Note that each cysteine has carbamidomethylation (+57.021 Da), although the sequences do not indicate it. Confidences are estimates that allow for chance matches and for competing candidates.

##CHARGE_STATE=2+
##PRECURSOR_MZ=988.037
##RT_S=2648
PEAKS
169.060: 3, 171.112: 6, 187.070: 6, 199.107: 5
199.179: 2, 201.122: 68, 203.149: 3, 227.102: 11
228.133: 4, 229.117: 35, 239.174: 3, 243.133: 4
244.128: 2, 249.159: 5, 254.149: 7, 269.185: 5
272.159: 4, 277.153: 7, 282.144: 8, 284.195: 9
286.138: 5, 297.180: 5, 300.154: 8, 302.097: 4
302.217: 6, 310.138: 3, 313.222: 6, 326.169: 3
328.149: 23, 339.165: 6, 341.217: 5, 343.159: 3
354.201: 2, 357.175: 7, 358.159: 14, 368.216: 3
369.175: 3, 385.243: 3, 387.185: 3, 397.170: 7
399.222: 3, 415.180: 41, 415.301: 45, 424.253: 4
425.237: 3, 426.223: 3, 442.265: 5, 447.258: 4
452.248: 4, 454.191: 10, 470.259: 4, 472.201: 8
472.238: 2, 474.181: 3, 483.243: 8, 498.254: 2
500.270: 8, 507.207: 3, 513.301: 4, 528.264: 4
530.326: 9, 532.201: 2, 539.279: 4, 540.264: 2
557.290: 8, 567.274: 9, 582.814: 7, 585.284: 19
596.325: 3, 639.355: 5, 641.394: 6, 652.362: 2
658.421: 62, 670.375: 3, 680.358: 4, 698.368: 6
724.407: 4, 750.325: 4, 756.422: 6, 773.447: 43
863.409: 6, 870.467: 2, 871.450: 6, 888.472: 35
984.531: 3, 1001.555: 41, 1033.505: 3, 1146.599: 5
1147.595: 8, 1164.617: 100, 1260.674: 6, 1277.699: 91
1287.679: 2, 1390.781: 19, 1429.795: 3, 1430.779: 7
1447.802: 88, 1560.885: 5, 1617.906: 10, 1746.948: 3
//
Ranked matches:
1. DIEGIGIIYLDDKDIVR(me2) (prob. 0.90)
Share of listed intensity explained: 83%; Bond coverage: 15 of 16; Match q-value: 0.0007; From protein: PhoH-like protein (Fjoh_2725, A5FGB6); Location: 282-298; Stretches of unproven order: D1-I2
Labelled peaks:
1164.62 → y9
1277.70 → y10
1447.80 → y12
201.12 → a2
658.42 → y5
415.30 → y3
773.45 → y6
1001.56 → y8
415.18 → b4
888.47 → y7
229.12 → b2
1390.78 → y11
585.28 → b6
358.16 → b3
1617.91 → y14
284.20 → internal-IGI
567.27 → b6-H2O
530.33 → y4
557.29 → a6
282.14 → internal-IEG-H2O
300.15 → internal-IEG
500.27 → a5
1147.60 → y9-NH3
357.18 → internal-EGIG
1430.78 → y12-NH3
397.17 → b4-H2O
277.15 → internal-IY
582.81 → y9++
756.42 → y6-NH3
641.39 → y5-NH3
698.37 → b7
1260.67 → y10-NH3
871.45 → y7-NH3
171.11 → internal-GI
187.07 → internal-EG
302.22 → y2
249.16 → internal-IY-CO
639.36 → y10++
1146.60 → y9-H2O
341.22 → internal-GIGI
1560.89 → y13
228.13 → internal-GIG
528.26 → b5
680.36 → b7-H2O
724.41 → y12++
243.13 → internal-IE
447.26 → internal-GIIY
513.30 → y4-NH3
1429.80 → y12-H2O
984.53 → y8-NH3
1746.95 → y15
387.19 → a4
203.15 → y1
474.18 → internal-DDKD
670.38 → a7
169.06 → internal-EG-H2O
507.21 → internal-YLDD
244.13 → internal-DK
870.47 → y7-H2O
472.24 → internal-LDDK

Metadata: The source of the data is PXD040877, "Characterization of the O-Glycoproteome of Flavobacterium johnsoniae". The sample comes from Flavobacterium johnsoniae UW101. Recorded for this sample: strain: UW101; material: soluble fraction; extract: SDS-PAGE gel bands, trypsin digest. Protease: trypsin. The experiment used Orbitrap Fusion Lumos as its mass spectrometer.